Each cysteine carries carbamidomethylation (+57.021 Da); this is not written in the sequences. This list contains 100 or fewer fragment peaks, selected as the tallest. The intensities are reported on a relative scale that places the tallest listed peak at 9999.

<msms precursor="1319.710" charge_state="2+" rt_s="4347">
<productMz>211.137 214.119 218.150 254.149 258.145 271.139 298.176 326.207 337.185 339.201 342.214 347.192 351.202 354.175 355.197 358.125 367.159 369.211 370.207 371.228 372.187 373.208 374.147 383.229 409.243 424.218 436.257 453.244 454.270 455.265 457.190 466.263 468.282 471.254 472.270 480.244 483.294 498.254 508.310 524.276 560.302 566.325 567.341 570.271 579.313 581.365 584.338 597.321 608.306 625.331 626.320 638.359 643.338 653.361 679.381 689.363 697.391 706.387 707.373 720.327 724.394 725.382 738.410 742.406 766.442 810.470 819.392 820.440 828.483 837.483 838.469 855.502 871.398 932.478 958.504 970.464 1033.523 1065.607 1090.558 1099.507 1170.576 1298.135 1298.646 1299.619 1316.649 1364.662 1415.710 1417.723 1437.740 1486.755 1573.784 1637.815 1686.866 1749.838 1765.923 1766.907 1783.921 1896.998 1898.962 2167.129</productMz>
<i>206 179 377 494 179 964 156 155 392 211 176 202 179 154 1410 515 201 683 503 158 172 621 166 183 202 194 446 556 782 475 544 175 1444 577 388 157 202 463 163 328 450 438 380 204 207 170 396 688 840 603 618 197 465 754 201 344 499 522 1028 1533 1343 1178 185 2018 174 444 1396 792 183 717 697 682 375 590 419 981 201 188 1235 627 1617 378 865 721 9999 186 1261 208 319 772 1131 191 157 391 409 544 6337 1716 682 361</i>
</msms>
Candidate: ASLTVGNVLPLSAVPEGTIVCNVEAK - 99%
Molecular formula: C115H196N30O38S; Calculated monoisotopic mass: 2637.4048 Da; Explained intensity: 70%; Cleavages seen: 18 of 25; Protein: 60S ribosomal protein L8 (PTTT1_LOCUS7106, A0A8J9X1P9); Residues whose order the peaks leave open: A1-T4, G6-N7, P15-E16, N22-V23, A25-K26
Interpreted peaks: [(1316.65, "y12"), (1783.92, "y17"), (742.41, "b8"), (1897.00, "y18"), (720.33, "y6"), (468.28, "PLSAV internal"), (355.20, "b4-18"), (819.39, "y7"), (724.39, "b8-18"), (1415.71, "y13"), (1090.56, "y10"), (725.38, "b8-17"), (1573.78, "y15"), (271.14, "VGN internal"), (1298.65, "y12-18"), (454.27, "b5-18"), (1486.76, "y14"), (1299.62, "y12-17"), (837.48, "b9-18"), (838.47, "b9-17"), (597.32, "PEGTIV internal"), (369.21, "PLSA internal"), (855.50, "b9"), (373.21, "b4"), (626.32, "b7-17"), (625.33, "b7-18"), (932.48, "y8"), (1766.91, "y17-17"), (370.21, "VGNV internal"), (254.15, "b3-18"), (643.34, "b7"), (498.25, "PEGTI internal"), (560.30, "y5"), (1765.92, "y17-18"), (472.27, "b5"), (218.15, "y2"), (2167.13, "y21"), (347.19, "y3"), (1033.52, "y9"), (258.15, "TVG internal"), (214.12, "NV internal"), (372.19, "TVGN internal"), (374.15, "VCN internal"), (371.23, "LTVG internal"), (1686.87, "y16"), (298.18, "PLS internal")]

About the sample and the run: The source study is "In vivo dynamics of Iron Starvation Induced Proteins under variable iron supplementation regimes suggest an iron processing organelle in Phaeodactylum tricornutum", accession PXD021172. Material from Phaeodactylum tricornutum was analysed. enzyme=trypsin. Acquired on Q Exactive Plus.